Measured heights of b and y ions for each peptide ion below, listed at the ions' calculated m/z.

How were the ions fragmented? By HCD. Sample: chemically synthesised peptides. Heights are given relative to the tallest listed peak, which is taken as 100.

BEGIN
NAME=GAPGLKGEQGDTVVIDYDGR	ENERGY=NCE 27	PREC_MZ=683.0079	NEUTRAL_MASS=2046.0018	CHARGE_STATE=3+
|m/z|int [%]|Annotation|
|-----|-----|-----|
|129.066|3|b2|
|232.140|10|y2|
|347.167|3|y3|
|369.674|4|y6++|
|419.209|6|y7++|
|419.725|2|b9++|
|505.749|4|b11++|
|510.231|24|y4|
|519.267|3|y9++|
|524.319|2|b6|
|556.273|28|b12++|
|605.807|17|b13++|
|625.258|56|y5|
|655.341|9|b14++|
|710.383|7|b8|
|738.342|92|y6|
|837.410|100|y7|
|895.463|3|b10|
|911.453|3|y17++|
|936.479|11|y8|
|959.979|8|y18++|
|1010.490|7|b11|
|1037.526|6|y9|
|1111.538|15|b12|
|1209.575|2|y11|
|1210.606|14|b13|
|1309.675|3|b14|
END

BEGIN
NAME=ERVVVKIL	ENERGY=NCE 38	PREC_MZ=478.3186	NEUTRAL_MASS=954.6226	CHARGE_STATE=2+
|m/z|int [%]|Annotation|
|-----|-----|-----|
|132.102|5|y1|
|245.186|10|y2|
|286.151|8|b2|
|373.281|2|y3|
|385.219|6|b3|
|412.771|26|b7++|
|484.288|27|b4|
|583.356|59|b5|
|711.451|100|b6|
|824.535|3|b7|
END

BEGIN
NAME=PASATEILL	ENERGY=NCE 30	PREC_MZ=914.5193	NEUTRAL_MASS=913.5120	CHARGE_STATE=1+
|m/z|int [%]|Annotation|
|-----|-----|-----|
|132.102|1|y1|
|169.097|12|b2|
|245.186|2|y2|
|256.129|23|b3|
|327.166|27|b4|
|358.270|2|y3|
|428.214|21|b5|
|557.257|100|b6|
|670.341|68|b7|
|783.425|17|b8|
END

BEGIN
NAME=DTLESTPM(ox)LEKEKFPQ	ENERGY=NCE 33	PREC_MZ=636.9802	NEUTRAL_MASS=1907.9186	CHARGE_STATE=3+
|m/z|int [%]|Annotation|
|-----|-----|-----|
|147.076|14|y1|
|217.082|24|b2|
|244.129|100|y2|
|330.166|5|b3|
|391.198|12|y3|
|459.209|2|b4|
|519.293|3|y4|
|583.300|2|y9++|
|631.826|43|y10++|
|648.335|3|y5|
|682.350|5|y11++|
|725.866|10|y12++|
|776.430|6|y6|
|790.387|8|y13++|
|846.929|3|y14++|
|905.473|4|y7|
|1018.557|4|y8|
|1262.645|3|y10|
END

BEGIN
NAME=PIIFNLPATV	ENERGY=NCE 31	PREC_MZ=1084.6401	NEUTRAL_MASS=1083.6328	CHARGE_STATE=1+
|m/z|int [%]|Annotation|
|-----|-----|-----|
|211.144|86|b2|
|219.134|10|y2|
|324.228|92|b3|
|387.224|58|y4|
|471.297|29|b4|
|500.308|13|y5|
|585.340|100|b5|
|698.424|86|b6|
END

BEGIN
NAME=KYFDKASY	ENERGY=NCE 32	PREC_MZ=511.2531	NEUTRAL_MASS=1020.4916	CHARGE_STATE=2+
|m/z|int [%]|Annotation|
|-----|-----|-----|
|182.081|21|y1|
|269.113|14|y2|
|292.166|16|b2|
|340.150|26|y3|
|420.716|2|b7++|
|439.234|3|b3|
|447.206|48|y7++|
|468.245|12|y4|
|554.261|10|b4|
|583.272|39|y5|
|682.356|4|b5|
|730.341|100|y6|
|753.393|3|b6|
|840.425|2|b7|
|893.404|46|y7|
END

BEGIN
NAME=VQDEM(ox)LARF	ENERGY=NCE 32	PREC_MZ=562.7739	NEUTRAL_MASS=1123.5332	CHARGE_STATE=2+
|m/z|int [%]|Annotation|
|-----|-----|-----|
|166.086|3|y1|
|228.134|32|b2|
|322.187|12|y2|
|343.161|7|b3|
|393.224|19|y3|
|506.309|17|y4|
|513.240|17|y8++|
|653.344|14|y5|
|732.323|4|b6|
|782.387|19|y6|
|897.413|100|y7|
|1025.472|12|y8|
END

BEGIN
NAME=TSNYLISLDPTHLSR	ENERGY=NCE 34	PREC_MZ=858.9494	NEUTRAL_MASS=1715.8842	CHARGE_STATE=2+
|m/z|int [%]|Annotation|
|-----|-----|-----|
|175.119|5|y1|
|189.087|4|b2|
|262.151|5|y2|
|303.130|15|b3|
|375.235|4|y3|
|466.193|19|b4|
|512.294|3|y4|
|579.277|9|b5|
|710.394|100|y6|
|825.421|13|y7|
|938.505|9|y8|
|1025.537|49|y9|
|1138.621|39|y10|
|1251.706|17|y11|
END

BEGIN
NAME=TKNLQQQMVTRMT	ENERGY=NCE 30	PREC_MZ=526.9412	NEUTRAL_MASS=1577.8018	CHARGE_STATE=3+
|m/z|int [%]|Annotation|
|-----|-----|-----|
|120.066|9|y1|
|230.150|17|b2|
|293.171|9|b5++|
|304.165|3|y5++|
|344.193|6|b3|
|357.201|20|b6++|
|369.685|3|y6++|
|407.207|10|y3|
|421.230|11|b7++|
|433.715|2|y7++|
|457.277|12|b4|
|486.750|5|b8++|
|508.255|80|y4|
|585.336|17|b5|
|607.323|100|y5|
|664.859|2|b11++|
|713.394|9|b6|
|738.364|74|y6|
|841.453|12|b7|
|866.422|21|y7|
|972.493|4|b8|
|994.481|5|y8|
END

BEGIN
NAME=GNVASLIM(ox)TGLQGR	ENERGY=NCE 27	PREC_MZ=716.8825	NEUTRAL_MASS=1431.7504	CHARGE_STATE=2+
|m/z|int [%]|Annotation|
|-----|-----|-----|
|172.072|55|b2|
|175.119|7|y1|
|232.140|31|y2|
|271.140|75|b3|
|342.177|27|b4|
|360.199|20|y3|
|429.209|15|b5|
|446.239|7|y8++|
|473.283|10|y4|
|502.781|4|y9++|
|530.305|37|y5|
|542.293|19|b6|
|546.298|7|y10++|
|581.816|10|y11++|
|631.352|55|y6|
|655.377|9|b7|
|778.388|89|y7|
|802.413|5|b8|
|891.472|100|y8|
|903.460|3|b9|
|960.482|2|b10|
|1004.556|42|y9|
|1073.566|8|b11|
|1091.588|92|y10|
|1162.625|49|y11|
|1201.625|3|b12|
|1261.693|1|y12|
END

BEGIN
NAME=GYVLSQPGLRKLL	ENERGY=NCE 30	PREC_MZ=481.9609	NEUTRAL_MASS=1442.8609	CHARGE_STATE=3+
|m/z|int [%]|Annotation|
|-----|-----|-----|
|132.102|7|y1|
|221.092|56|b2|
|245.186|3|y2|
|320.160|19|b3|
|373.281|1|y3|
|398.774|41|y7++|
|462.803|4|y8++|
|506.319|48|y9++|
|529.382|3|y4|
|562.861|70|y10++|
|612.395|43|y11++|
|642.466|1|y5|
|699.488|6|y6|
|796.540|100|y7|
|924.599|4|y8|
|1011.631|14|y9|
END

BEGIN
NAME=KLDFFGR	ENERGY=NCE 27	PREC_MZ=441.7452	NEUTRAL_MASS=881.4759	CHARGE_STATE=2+
|m/z|int [%]|Annotation|
|-----|-----|-----|
|175.119|3|y1|
|232.140|3|y2|
|242.186|7|b2|
|357.213|6|b3|
|379.209|8|y3|
|526.277|37|y4|
|641.304|100|y5|
|754.388|86|y6|
END